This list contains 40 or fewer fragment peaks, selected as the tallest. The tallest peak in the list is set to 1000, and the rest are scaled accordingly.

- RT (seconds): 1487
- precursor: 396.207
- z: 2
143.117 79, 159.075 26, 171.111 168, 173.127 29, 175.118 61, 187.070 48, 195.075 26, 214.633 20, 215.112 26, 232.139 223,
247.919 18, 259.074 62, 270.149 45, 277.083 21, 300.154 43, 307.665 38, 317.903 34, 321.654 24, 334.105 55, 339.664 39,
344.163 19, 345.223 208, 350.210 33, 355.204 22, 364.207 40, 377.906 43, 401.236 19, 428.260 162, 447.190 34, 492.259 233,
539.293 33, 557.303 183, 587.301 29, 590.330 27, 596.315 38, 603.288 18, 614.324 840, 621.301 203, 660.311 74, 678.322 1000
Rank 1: LGEM[+15.9949]IGR - 99%
Modified residues: oxidation on M4
Formula: C32H58N10O11S
Cleavages seen: 6 of 6
Precursor neutral mass: 790.399 Da
Interpreted peaks:
a2+: 143.117
GE-CO internal: 159.075
b2+: 171.111
y1+: 175.118
GE internal: 187.070
y2-NH3+: 215.112
y2+: 232.139
EM[+15.9949]-H2O internal: 259.074
EM[+15.9949] internal: 277.083
b3+: 300.154
y6-CH4SO++: 307.665
GEM[+15.9949] internal: 334.105
y6++: 339.664
y3+: 345.223
p-CH4SO++: 364.207
y4-CH4SO+: 428.260
b4+: 447.190
y4+: 492.259
y5-CH4SO+: 557.303
y5-H2O+: 603.288
y6-CH4SO+: 614.324
y5+: 621.301
y6-H2O+: 660.311
y6+: 678.322

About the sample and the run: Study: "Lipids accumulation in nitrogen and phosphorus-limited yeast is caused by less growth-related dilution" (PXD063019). The study's record names Yarrowia lipolytica and Rhodotorula toruloides. Experimental condition: strain: IFO0880; material: cells; method: label-free data-dependent acquisition, Orbitrap Fusion Lumos. The protease here was trypsin. Precursors were fragmented using HCD.